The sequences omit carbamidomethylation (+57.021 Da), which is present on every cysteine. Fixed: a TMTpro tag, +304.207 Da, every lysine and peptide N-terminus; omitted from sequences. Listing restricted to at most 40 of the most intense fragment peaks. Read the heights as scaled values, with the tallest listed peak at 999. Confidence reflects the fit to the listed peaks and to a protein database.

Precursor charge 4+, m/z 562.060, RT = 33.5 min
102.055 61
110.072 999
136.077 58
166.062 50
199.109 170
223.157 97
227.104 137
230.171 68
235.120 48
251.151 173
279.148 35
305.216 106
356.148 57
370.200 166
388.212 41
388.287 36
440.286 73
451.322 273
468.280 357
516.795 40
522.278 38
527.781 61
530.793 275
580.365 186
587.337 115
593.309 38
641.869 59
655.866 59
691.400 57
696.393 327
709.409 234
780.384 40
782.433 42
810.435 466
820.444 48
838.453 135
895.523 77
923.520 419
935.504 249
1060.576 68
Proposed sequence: YLDNIHLHPEEEK
Reliability: very strong
Other candidates: none
Elemental formula: C89[13C]14H159N21[15N]4O30
Explained intensity: 91%
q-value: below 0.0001
Protein match: UBX domain-containing protein 6 (Ubxn6, Q99PL6)
Species: Mus musculus
Measured neutral mass: 2244.211 Da
Order not shown by the fragments: L2-D3
Fragment ions:
  451.322 y1
  580.365 y2
  709.409 y3
  838.453 y4
  935.504 y5
  388.212 y10(4+)
  468.280 b1
  696.393 b3
  810.435 b4
  923.520 b5
  1060.576 b6
  530.793 b6(2+)
  587.337 b7(2+)
  655.866 b8(2+)
  691.400 y3-H2O
  820.444 y4-H2O
  527.781 y6-H2O(2+)
  522.278 b6-NH3(2+)
  440.286 a1
  895.523 a5
  199.109 int(PE-CO)
  223.157 int(IH-CO)
  227.104 int(PE)
  235.120 int(HP)
  251.151 int(IH)
  356.148 int(PEE)
  102.055 immonium E
  110.072 immonium H
  136.077 immonium Y
  305.216 tag ion

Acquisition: The sample was sourced from Mus musculus. Sample details: material: medial prefrontal cortex. The proteins had been digested by trypsin. The instrument in this experiment was Orbitrap Fusion Lumos.